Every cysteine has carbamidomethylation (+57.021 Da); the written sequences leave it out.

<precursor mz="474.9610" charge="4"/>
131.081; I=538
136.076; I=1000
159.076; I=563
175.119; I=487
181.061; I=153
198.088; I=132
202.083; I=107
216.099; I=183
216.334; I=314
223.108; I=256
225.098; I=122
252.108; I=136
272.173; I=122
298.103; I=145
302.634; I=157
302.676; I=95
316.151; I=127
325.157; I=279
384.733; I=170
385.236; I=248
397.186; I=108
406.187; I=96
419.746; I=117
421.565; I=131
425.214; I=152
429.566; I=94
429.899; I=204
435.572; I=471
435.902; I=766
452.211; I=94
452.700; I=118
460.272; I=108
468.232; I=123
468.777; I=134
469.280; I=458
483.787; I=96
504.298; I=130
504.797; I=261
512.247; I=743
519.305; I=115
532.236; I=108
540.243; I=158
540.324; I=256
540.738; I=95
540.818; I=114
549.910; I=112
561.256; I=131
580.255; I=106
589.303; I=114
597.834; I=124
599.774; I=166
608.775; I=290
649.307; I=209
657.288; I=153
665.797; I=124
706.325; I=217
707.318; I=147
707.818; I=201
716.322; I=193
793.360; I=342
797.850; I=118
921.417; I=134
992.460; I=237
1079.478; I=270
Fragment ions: {"136.08": "immonium Y", "512.25": "y(4)", "159.08": "b(2)", "131.08": "a(2)", "175.12": "y(1)", "793.36": "y(7)", "608.78": "y(11)^2", "325.16": "y(5)^2", "1079.48": "y(10)", "992.46": "y(9)", "706.33": "y(6)", "649.31": "y(5)", "707.82": "y(13)-H2O^2+i", "716.32": "y(13)^2", "216.10": "b(3)", "599.77": "y(11)-H2O^2", "540.24": "y(10)^2", "657.29": "y(12)-NH3^2", "425.21": "y(3)", "707.32": "y(13)-H2O^2", "252.11": "internal NH", "921.42": "y(8)", "198.09": "b(3)-H2O", "316.15": "y(5)-H2O^2", "665.80": "y(12)^2", "225.10": "internal HS", "452.70": "y(8)-NH3^2", "797.85": "y(14)^2", "397.19": "y(7)^2", "532.24": "y(14)^3", "202.08": "internal GGS", "580.26": "y(16)^3", "406.19": "y(11)^3", "452.21": "y(8)-H2O^2"}
Proposed peptide: TGGSYTNHSAQSGHSSYR (confident)
Calculated mass: 1895.8147 Da; Intensity explained: 58%; Source protein: RNA helicase (EmuJ_000900600, A0A068YDI3); Measured neutral mass: 1895.815 Da

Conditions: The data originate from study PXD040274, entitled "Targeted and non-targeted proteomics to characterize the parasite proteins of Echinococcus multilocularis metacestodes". The sample is from Echinococcus multilocularis. Sample details: material: metacestode vesicle tissue; method: nanoLC C18, Q Exactive, data-dependent label-free. Proteins were digested with trypsin. Fragmented by HCD.